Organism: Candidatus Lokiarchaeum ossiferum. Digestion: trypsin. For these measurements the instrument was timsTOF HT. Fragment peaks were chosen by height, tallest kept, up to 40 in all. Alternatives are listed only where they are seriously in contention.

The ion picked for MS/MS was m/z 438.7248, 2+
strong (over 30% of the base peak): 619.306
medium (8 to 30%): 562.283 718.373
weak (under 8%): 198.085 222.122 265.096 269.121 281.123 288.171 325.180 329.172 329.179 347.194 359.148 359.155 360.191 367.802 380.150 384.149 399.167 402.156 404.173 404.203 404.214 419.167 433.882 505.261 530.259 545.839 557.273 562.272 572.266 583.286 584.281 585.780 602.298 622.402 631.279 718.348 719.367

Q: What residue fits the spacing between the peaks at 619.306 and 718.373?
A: The spacing of 99.067 matches valine (V), whose residue mass is 99.068.

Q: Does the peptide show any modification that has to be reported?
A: None to report.

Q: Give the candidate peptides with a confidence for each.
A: ASVGGTGEAK (99%)

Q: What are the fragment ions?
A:
329.179  y3-H2O
347.194  y3
359.155  internal-TGEA
404.214  y4
505.261  y5
530.259  b7
562.283  y6
619.306  y7
718.373  y8

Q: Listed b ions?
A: b7.